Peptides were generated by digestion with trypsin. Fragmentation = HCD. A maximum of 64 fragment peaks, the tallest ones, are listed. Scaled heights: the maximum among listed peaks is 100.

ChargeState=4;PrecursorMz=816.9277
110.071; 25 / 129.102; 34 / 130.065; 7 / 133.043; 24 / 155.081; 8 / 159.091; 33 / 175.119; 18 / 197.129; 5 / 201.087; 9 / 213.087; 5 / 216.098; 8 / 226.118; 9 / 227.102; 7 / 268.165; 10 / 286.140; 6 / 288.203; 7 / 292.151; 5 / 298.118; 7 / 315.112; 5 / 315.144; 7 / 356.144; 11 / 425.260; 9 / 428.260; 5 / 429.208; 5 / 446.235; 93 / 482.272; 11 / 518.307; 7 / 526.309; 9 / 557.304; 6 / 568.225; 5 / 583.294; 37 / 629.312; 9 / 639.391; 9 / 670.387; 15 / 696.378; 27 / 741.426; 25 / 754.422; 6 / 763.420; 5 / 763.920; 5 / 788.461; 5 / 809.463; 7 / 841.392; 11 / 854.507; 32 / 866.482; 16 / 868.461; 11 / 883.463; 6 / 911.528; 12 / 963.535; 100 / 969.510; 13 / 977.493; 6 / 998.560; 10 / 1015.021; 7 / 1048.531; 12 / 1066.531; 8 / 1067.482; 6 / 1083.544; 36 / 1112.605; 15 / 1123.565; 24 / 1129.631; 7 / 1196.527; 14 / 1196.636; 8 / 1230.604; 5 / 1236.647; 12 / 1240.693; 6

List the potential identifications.
1) ASLRELALGSNKLGDVGM(+15.99)AELC(+57.02)PGLLHPSSR [very high, 99%]

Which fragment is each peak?
110.07 imm(H), 133.04 imm(C(cam)), 155.08 internal-PG, 175.12 y1, 201.09 internal-AE, 268.17 internal-PGL, 286.14 internal-LGD, 292.15 y5²⁺, 315.11 internal-C(+57.02)PG, 428.26 b4, 429.21 y4-NH3, 446.24 y4, 482.27 y9²⁺, 518.31 internal-PGLLH, 557.30 b5, 583.29 y5, 670.39 b6, 696.38 y6, 741.43 b7, 763.42 b15²⁺, 763.92 b15²⁺ iso1, 809.46 y7, 854.51 b8, 866.48 y8, 911.53 b9, 963.54 y9, 998.56 b10, 1015.02 b20²⁺, 1112.61 b11, 1123.57 y10, 1236.65 y11, 1240.69 b12

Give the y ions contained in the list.
y1, y4, y5, y6, y7, y8, y9, y10 and y11.

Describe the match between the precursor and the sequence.
The calculated m/z equals 816.9261; accordingly, the error equals +1.9 ppm.

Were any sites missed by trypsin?
The peptide has 2, after R4 and K12.